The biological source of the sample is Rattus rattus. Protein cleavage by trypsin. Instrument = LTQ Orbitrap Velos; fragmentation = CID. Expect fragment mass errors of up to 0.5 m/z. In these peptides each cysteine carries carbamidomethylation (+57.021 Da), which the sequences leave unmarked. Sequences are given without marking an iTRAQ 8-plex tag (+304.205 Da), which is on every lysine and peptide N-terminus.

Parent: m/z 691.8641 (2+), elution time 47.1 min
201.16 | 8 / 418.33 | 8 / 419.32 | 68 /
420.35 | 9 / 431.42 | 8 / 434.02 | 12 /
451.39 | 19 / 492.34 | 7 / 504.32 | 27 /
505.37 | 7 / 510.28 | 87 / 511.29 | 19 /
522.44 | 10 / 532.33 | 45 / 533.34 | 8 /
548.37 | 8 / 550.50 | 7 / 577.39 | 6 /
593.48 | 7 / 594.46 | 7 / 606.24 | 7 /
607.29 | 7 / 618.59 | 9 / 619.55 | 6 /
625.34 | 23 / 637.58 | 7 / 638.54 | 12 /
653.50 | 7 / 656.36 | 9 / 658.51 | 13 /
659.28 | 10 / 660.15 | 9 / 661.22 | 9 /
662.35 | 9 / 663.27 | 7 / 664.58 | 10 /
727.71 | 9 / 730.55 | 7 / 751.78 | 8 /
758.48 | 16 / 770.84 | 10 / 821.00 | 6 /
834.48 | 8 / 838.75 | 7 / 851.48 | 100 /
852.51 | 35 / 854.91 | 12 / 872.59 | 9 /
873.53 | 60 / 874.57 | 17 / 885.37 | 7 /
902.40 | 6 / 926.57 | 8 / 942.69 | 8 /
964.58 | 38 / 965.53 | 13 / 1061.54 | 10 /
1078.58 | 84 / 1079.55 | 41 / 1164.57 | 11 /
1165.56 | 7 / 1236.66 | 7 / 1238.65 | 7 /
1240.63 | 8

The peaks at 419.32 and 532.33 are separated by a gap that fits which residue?
The gap comes to 113.01. The residue that fits is leucine or isoleucine (L/I), residue mass 113.08.

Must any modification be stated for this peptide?
No, there is none to report.

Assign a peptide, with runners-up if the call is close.
NLPEDTFSR (prob. 95%)

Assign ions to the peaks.
419.32 -> b1; 420.35 -> b1 isotope; 492.34 -> y4-H2O; 504.32 -> a2; 510.28 -> y4; 511.29 -> y4 isotope; 532.33 -> b2; 533.34 -> b2 isotope; 607.29 -> y5-H2O; 625.34 -> y5; 730.55 -> a4; 758.48 -> b4; 834.48 -> y7-NH3; 851.48 -> y7; 852.51 -> y7 isotope; 873.53 -> b5; 874.57 -> b5 isotope; 964.58 -> y8; 965.53 -> y8 isotope

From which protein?
Huntingtin (Htt, P51111, Rattus norvegicus), residues 1705 to 1713.

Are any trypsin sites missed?
Count: 0.

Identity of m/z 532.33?
The peak at m/z 532.33 is assigned to b2, which represents the first 2 residues (NL), charge 1+.

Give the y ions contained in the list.
y4, y5, y7 and y8.